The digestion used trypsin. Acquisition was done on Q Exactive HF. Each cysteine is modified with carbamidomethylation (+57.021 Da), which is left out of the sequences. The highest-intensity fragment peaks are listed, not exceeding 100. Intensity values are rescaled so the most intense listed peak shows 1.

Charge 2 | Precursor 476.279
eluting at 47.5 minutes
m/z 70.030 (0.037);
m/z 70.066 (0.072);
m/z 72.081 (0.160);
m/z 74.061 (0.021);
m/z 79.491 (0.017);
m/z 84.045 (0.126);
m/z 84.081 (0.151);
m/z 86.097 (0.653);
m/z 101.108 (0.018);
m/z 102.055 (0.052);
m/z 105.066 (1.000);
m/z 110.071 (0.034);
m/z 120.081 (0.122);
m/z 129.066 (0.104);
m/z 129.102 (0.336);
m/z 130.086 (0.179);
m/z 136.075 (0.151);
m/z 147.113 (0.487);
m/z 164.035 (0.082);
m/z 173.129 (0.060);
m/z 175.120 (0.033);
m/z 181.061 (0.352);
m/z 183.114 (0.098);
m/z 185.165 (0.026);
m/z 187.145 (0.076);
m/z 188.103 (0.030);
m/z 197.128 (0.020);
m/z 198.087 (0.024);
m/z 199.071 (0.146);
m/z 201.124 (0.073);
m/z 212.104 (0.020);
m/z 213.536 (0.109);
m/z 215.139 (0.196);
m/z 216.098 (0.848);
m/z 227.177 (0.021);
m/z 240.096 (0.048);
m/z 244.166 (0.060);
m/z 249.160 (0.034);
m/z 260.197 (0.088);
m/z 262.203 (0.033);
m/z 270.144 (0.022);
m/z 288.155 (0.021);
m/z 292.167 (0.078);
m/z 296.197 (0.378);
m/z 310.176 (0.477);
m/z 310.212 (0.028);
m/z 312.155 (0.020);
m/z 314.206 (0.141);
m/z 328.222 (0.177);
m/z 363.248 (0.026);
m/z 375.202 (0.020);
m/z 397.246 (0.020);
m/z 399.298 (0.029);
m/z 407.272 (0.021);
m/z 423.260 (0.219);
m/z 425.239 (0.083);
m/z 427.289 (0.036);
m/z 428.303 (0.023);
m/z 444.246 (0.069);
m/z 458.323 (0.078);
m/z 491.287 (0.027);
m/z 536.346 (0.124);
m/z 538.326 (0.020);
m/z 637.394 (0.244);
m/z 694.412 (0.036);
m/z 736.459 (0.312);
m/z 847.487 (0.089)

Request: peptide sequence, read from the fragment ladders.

The precursor ion at m/z 476.279 carries charge 2+, so its neutral mass is 950.543 Da.

Series: y; read from: C-terminus; start: water plus a proton (19.018):
y1 147.113: +128.095 = K
y2 310.176: +163.063 = Y
y3 423.260: +113.084 = L/I
y4 536.346: +113.086 = L/I
y5 637.394: +101.048 = T
y6 736.459: +99.065 = V
Last y -> MH+ (whole peptide): 215.09 = perhaps N + T, or Q + S (order unknown)

Reading, N- to C-terminus: {215.09}VTLLYK (unresolved stretches are given as masses). Any L could be I.

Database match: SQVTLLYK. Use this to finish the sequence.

215.09 Da is SQ, whose residues add up to 215.091.
The peptide's calculated mass is 950.544 Da.

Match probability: 0.99
Fragment assignments: [(72.081, "Imm-V"), (74.061, "Imm-T"), (84.045, "Imm-Q-NH3"), (84.081, "Imm-K-NH3"), (86.097, "Imm-L/I"), (101.108, "Imm-K"), (129.102, "y1-H2O"), (130.086, "y1-NH3"), (136.075, "Imm-Y"), (147.113, "y1"), (173.129, "VT-CO internal"), (183.114, "VT-H2O internal"), (187.145, "TL-CO internal"), (188.103, "a2"), (197.128, "TL-H2O internal"), (198.087, "b2-H2O"), (199.071, "b2-NH3"), (201.124, "VT internal"), (215.139, "TL internal"), (216.098, "b2"), (227.177, "LL internal"), (292.167, "y2-H2O"), (296.197, "VTL-H2O internal"), (310.176, "y2"), (310.212, "TLL-H2O internal"), (314.206, "VTL internal"), (328.222, "TLL internal"), (423.260, "y3"), (427.289, "VTLL internal"), (491.287, "TLLY internal"), (536.346, "y4"), (637.394, "y5"), (736.459, "y6"), (847.487, "y7-NH3")]